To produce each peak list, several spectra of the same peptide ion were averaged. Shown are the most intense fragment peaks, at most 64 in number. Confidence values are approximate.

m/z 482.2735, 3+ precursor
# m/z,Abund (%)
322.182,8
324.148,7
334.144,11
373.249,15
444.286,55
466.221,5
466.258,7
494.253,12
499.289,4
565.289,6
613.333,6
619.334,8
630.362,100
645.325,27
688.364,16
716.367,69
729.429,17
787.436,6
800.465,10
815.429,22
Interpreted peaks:
b3 322.182
internal PPE 324.148
y3 373.249
y4 444.286
internal PPEAV 494.253
y5-NH3 613.333
y5 630.362
b6 645.325
a7 688.364
b7 716.367
y6 729.429
a8 787.436
y7 800.465
b8 815.429
Ranking:
#1 IHAPPEAVWAVVR	99%
Chemical formula: C68H105N19O16 | Calculated monoisotopic mass: 1443.7987 Da | Order not fixed by the main ion series: I1-A3, P4-E6, V11-R13

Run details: The sample comes from Zea mays. Frag. method: CID.